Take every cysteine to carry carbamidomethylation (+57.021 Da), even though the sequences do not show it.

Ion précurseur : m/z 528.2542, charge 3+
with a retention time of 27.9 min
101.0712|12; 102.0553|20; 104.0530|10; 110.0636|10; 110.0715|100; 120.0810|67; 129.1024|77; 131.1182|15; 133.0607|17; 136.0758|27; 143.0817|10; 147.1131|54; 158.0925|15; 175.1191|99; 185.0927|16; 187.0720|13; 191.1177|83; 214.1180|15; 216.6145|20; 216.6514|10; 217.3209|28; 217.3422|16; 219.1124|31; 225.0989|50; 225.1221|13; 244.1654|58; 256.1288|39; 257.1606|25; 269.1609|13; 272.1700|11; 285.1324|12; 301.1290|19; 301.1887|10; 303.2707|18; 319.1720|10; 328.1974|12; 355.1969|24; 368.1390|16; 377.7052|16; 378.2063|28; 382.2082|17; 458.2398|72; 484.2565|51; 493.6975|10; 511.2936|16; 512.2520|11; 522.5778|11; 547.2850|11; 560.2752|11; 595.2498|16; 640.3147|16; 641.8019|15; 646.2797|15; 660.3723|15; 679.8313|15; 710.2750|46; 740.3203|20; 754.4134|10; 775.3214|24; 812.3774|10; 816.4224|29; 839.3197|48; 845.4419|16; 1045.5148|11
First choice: HSPDTAEGQLKEDR
Posterior probability: 90%
Modified residues: none
Precursor error: +1.6 ppm
Backbone bonds with an ion: 6 of 13
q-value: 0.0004
Organism: Homo sapiens
Order not fixed by the main ion series: H1-S2, P3-T5, A6-E7, G8-Q9, K11-D13
Identified fragments:
175.1191 → y1
547.2850 → y4
660.3723 → y5
845.4419 → y7
1045.5148 → y9
679.8313 → y12 2+
225.0989 → b2
158.0925 → y1-NH3
522.5778 → precursor-NH3 3+
101.0712 → imm Q
102.0553 → imm E
110.0715 → imm H
Probably co-isolated: AFEDEM[Oxidation]SGR, 2+, precursor 529.22. Ions: b2 219.1124, y3 319.1720, y5 595.2498, y6 710.2750, y7 839.3197

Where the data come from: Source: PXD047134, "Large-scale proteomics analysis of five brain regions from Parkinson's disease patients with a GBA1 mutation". This one is from Homo sapiens. Proteins were digested with trypsin. Instrument: Q Exactive HF; fragmentation: HCD.